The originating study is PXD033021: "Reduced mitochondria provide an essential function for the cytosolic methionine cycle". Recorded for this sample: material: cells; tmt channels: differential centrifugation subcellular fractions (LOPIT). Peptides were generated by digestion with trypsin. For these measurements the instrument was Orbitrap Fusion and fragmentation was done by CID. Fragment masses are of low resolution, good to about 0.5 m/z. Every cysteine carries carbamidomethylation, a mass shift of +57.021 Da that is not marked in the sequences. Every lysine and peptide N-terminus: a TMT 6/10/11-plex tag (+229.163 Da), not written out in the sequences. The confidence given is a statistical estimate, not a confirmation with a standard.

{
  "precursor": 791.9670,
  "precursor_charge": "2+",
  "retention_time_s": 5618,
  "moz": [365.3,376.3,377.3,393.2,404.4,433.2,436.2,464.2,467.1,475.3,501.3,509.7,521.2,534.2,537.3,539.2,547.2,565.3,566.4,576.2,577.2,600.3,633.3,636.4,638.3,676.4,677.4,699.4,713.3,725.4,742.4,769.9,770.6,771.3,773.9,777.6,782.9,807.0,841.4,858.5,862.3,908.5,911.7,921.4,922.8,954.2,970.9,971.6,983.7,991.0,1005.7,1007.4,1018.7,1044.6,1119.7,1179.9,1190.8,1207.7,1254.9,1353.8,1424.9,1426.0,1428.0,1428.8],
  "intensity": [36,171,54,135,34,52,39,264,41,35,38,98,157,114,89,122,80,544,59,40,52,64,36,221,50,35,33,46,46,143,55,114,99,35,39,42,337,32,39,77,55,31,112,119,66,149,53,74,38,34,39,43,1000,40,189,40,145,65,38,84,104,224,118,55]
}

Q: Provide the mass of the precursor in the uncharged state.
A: By the relation M = (m/z − 1.00728) × 2, M is 1581.919 Da.

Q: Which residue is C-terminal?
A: Residue: lysine (K).

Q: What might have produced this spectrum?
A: {"YATPPVSVYK": 0.99}

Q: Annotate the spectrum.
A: 365.3: a1, 376.3: y1, 377.3: y1 13C, 393.2: b1, 436.2: a2, 464.2: b2, 509.7: y7²⁺, 521.2: y2-H2O, 537.3: a3, 539.2: y2, 547.2: b3-H2O, 565.3: b3, 566.4: b3 13C, 638.3: y3, 725.4: y4, 782.9: precursor-H2O²⁺, 858.5: b6, 921.4: y6, 1018.7: y7, 1044.6: b8, 1119.7: y8, 1190.8: y9, 1207.7: b9

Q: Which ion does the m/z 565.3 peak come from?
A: The m/z 565.3 peak is b3, meaning the first 3 residues (YAT), charge 1+.

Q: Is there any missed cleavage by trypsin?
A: No, none.

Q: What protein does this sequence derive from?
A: Uncharacterized protein (PAPYR_6005, A0ABQ8UGD1), residues 177 to 186.